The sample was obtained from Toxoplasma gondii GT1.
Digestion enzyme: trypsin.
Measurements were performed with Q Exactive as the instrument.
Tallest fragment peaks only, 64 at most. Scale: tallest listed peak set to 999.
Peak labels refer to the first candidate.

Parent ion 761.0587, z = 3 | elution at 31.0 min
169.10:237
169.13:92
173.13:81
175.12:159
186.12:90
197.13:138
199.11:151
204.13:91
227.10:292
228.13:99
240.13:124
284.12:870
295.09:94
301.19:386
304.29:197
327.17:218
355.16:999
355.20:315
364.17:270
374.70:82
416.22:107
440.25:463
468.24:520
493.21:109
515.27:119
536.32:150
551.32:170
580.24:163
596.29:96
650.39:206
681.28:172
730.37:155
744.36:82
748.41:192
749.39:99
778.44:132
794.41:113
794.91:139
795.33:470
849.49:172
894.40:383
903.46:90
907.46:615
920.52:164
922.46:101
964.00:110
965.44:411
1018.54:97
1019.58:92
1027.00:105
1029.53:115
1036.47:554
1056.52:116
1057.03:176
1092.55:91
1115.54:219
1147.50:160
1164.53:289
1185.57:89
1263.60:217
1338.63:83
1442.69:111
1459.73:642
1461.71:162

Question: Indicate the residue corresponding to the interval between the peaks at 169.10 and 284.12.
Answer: Gap of 115.02 observed, consistent with residue mass 115.03 for aspartate (D).

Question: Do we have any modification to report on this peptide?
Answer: Yes, this peptide carries carbamidomethylation on C21.

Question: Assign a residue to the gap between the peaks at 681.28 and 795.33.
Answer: The two peaks differ by 114.05; this matches asparagine (N), residue mass 114.04.

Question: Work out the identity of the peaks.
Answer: y3 = 364.17 | y4 = 493.21 | y5 = 580.24 | y6 = 681.28 | y7 = 795.33 | y8 = 894.40 | y9 = 965.44 | y10 = 1036.47 | y11 = 1164.53 | y12 = 1263.60 | y14 = 1459.73 | y14^2 = 730.37 | y15^2 = 794.41 | y17^2 = 907.46 | y18^2 = 964.00 | y20^2 = 1057.03 | y21^2 = 1092.55 | b2 = 169.10 | b3 = 284.12 | b4 = 355.16 | b5 = 468.24 | b10 = 1018.54 | y11-17 = 1147.50 | y14-17 = 1442.69 | a4 = 327.17 | a5 = 440.25 | internal-PV-28 = 169.13 | internal-PV = 197.13 | internal-PE-28 = 199.11 | internal-PE = 227.10 | internal-VQ = 228.13 | internal-PEK = 355.20 | internal-PEKPV = 551.32 | y15^2 isotope = 794.91

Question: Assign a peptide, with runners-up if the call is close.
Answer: PADALPEKPVVQAAVNTSEGC[+57.0215]K, very strong, 99%

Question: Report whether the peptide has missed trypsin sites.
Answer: None.

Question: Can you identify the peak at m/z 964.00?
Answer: m/z: 964.00 | Ion: y18^2 | Description: the last 18 residues (LPEKPVVQAAVNTSEGCK), charge 2+

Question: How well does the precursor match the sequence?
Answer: We calculate m/z 761.0546, so the error is +5.4 ppm.